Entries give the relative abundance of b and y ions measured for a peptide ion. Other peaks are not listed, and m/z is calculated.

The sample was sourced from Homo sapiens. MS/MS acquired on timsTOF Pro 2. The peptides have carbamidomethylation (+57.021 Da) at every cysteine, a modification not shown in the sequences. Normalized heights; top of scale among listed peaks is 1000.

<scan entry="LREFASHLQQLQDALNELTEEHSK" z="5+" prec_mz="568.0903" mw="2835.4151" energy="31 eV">
<mz>371.204 399.235 421.219 477.761 500.246 541.791 543.757 600.299 605.820 617.341 629.289 635.817 662.362 693.331 704.373 730.337 757.360 783.905 819.423 841.432 843.421 954.516 972.463 1082.574 1086.506 1199.590 1219.601</mz>
<intensity>316 285 457 509 172 1000 344 643 467 306 351 265 296 406 381 574 330 179 433 278 161 175 357 117 120 213 107</intensity>
<assignment>"y3" "b3" "b7^2+" "b8^2+" "y4" "b9^2+" "y9^2+" "y10^2+" "b10^2+" "b5" "y5" "y11^2+" "b11^2+" "y12^2+" "b6" "y6" "y13^2+" "b13^2+" "b14^2+" "b7" "y7" "b8" "y8" "b9" "y9" "y10" "y21^2+"</assignment>
</scan>

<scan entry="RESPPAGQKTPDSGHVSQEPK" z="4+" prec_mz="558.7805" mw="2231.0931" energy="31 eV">
<mz>284.148 373.183 441.227 484.743 542.257 588.299 590.783 632.818 638.326 641.307 687.367 695.347 704.844 705.355 773.374 823.406 833.413 951.501 1180.559</mz>
<intensity>821 793 550 921 486 743 750 393 443 279 357 600 886 136 521 364 1000 314 443</intensity>
<assignment>"b5^2+" "b3" "y8^2+" "y9^2+" "y10^2+" "y5" "y11^2+" "b12^2+" "b6" "y12^2+" "y6" "b7" "b14^2+" "y13^2+" "b15^2+" "b8" "y16^2+" "b9" "y11"</assignment>
</scan>

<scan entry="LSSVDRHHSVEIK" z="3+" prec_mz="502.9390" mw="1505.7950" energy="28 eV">
<mz>260.197 488.308 503.283 559.789 560.797 575.340 610.331 624.310 653.847 658.352 680.852 697.363 712.399 795.411 1120.586</mz>
<intensity>364 197 466 75 472 239 364 466 1000 197 315 751 108 357 128</intensity>
<assignment>"y2" "y4" "y8^2+" "b10^2+" "y9^2+" "y5" "y10^2+" "b11^2+" "y11^2+" "b6" "b12^2+" "y12^2+" "y6" "b7" "y9"</assignment>
</scan>

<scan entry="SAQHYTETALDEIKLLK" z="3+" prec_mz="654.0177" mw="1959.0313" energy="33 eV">
<mz>260.197 373.281 409.177 424.194 429.768 459.701 486.310 495.220 501.376 521.829 572.353 587.257 614.460 673.797 687.398 688.305 730.339 743.503 768.930 794.386 817.348 837.459 850.928 858.529 901.488 907.470 918.395 971.614 989.432 1042.651 1217.543 1272.741 1346.586 1373.789 1459.670</mz>
<intensity>765 590 590 497 836 503 639 454 983 841 574 443 486 618 563 481 803 716 383 361 754 667 459 623 432 1000 590 798 978 366 98 475 49 164 202</intensity>
<assignment>"y2" "y3" "b7^2+" "b4" "y7^2+" "b8^2+" "y8^2+" "b9^2+" "y4" "y9^2+" "y10^2+" "b5" "y5" "b12^2+" "y12^2+" "b6" "b13^2+" "y6" "y13^2+" "b14^2+" "b7" "y14^2+" "b15^2+" "y7" "y15^2+" "b16^2+" "b8" "y8" "b9" "y9" "b11" "y11" "b12" "y12" "b13"</assignment>
</scan>

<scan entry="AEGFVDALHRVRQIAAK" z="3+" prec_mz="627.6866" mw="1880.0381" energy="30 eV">
<mz>218.150 258.108 405.177 504.245 539.833 619.272 631.894 686.431 689.407 738.942 796.936 812.476 832.455 840.986 867.974 905.508</mz>
<intensity>146 138 105 129 290 242 188 42 220 188 249 186 175 1000 264 269</intensity>
<assignment>"y2" "b3" "b4" "b5" "y9^2+" "b6" "y11^2+" "y6" "y12^2+" "y13^2+" "b14^2+" "y14^2+" "b15^2+" "y15^2+" "b16^2+" "y16^2+"</assignment>
</scan>

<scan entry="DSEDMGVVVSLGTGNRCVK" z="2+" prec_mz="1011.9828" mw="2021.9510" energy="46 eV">
<mz>562.313 635.198 734.266 891.447 932.403 1091.563 1190.631 1290.588</mz>
<intensity>847 1000 522 522 964 622 757 81</intensity>
<assignment>"y4" "b6" "b7" "y8" "b9" "y10" "y11" "b13"</assignment>
</scan>

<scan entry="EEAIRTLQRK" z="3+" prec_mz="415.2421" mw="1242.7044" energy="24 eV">
<mz>303.214 401.256 431.272 457.798 493.317 544.357 557.838 599.315 645.404</mz>
<intensity>263 530 429 1000 411 340 343 331 177</intensity>
<assignment>"y2" "y6^2+" "y3" "y7^2+" "y8^2+" "y4" "y9^2+" "b5" "y5"</assignment>
</scan>

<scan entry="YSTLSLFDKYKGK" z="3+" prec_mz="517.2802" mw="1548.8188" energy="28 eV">
<mz>495.293 499.787 543.303 599.845 623.388 650.369 693.885 702.364 738.414 885.483 998.567 1085.599</mz>
<intensity>467 771 890 440 313 731 1000 392 234 423 251 326</intensity>
<assignment>"y4" "y8^2+" "y9^2+" "y10^2+" "y5" "y11^2+" "y12^2+" "b12^2+" "y6" "y7" "y8" "y9"</assignment>
</scan>

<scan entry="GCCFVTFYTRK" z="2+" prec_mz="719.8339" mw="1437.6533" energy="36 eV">
<mz>218.059 303.214 378.090 404.262 525.158 567.325 624.227 714.393 725.275 815.441 872.343 914.509 1035.406 1061.578 1221.609 1292.555</mz>
<intensity>129 289 436 145 154 74 304 693 141 1000 82 349 129 297 228 133</intensity>
<assignment>"b2" "y2" "b3" "y3" "b4" "y4" "b5" "y5" "b6" "y6" "b7" "y7" "b8" "y8" "y9" "b10"</assignment>
</scan>

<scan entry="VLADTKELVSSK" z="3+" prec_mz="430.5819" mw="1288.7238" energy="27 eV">
<mz>321.177 446.261 503.774 533.329 539.293 595.835 662.372 757.409 790.467 870.493 891.515 1006.542</mz>
<intensity>307 353 1000 46 440 284 725 596 647 417 569 161</intensity>
<assignment>"y3" "y8^2+" "y9^2+" "y5" "y10^2+" "y11^2+" "y6" "b7" "y7" "b8" "y8" "y9"</assignment>
</scan>